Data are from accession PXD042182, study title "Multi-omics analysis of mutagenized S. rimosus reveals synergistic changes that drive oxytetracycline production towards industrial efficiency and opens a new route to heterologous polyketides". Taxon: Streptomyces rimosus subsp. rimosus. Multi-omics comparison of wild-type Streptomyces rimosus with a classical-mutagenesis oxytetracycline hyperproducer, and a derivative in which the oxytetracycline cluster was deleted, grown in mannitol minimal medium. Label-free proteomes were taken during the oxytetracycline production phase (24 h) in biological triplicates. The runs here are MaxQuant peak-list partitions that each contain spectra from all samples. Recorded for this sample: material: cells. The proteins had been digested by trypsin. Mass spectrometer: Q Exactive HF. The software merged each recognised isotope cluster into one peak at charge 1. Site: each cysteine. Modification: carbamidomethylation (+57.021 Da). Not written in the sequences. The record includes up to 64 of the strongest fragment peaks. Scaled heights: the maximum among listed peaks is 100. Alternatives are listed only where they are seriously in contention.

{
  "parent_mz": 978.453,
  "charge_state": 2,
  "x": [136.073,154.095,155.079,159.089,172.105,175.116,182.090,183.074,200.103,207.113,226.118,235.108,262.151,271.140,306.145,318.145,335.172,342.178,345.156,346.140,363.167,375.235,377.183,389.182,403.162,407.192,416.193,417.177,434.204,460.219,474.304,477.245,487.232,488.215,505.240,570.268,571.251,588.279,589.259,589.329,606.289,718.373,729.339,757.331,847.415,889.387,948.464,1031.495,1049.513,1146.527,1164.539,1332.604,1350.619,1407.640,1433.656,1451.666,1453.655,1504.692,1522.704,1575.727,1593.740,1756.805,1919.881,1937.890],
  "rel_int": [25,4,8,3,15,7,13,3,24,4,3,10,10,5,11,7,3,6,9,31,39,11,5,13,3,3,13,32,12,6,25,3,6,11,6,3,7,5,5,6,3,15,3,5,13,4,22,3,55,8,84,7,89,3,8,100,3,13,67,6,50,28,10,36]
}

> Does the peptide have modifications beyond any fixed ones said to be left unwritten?
Nope.

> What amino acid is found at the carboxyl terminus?
Arginine [R].

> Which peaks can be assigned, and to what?
262.151  y2
375.235  y3
474.304  y4
589.329  y5
718.373  y6
847.415  y7
948.464  y8
1049.513  y9
1164.539  y10
1350.619  y11
1451.666  y12
1522.704  y13
1593.740  y14
1756.805  y15
200.103  b2
363.167  b3
434.204  b4
505.240  b5
606.289  b6
1031.495  y9-H2O
1146.527  y10-H2O
1332.604  y11-H2O
1433.656  y12-H2O
1504.692  y13-H2O
1575.727  y14-H2O
183.074  b2-NH3
345.156  b3-H2O
346.140  b3-NH3
416.193  b4-H2O
417.177  b4-NH3
487.232  b5-H2O
488.215  b5-NH3
588.279  b6-H2O
589.259  b6-NH3
889.387  b8-H2O
335.172  a3
477.245  a5
207.113  internal-AY-CO
235.108  internal-AY
306.145  internal-AYA
377.183  internal-AYAA
403.162  internal-TWD
407.192  internal-YAAT
136.073  imm(Y)
159.089  imm(W)

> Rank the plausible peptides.
QAYAATWDTTEEDVLSR
Conf.: 0.99

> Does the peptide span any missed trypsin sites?
Missed cleavages: none.

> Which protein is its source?
Ketoacyl reductase (actIII1, A0ABY3YSU2), residues 202 to 218.

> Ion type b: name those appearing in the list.
b2, b3, b4, b5 and b6.

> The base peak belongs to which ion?
m/z 1451.666 is due to y12, that is, the last 12 residues (TWDTTEEDVLSR), charge 1+.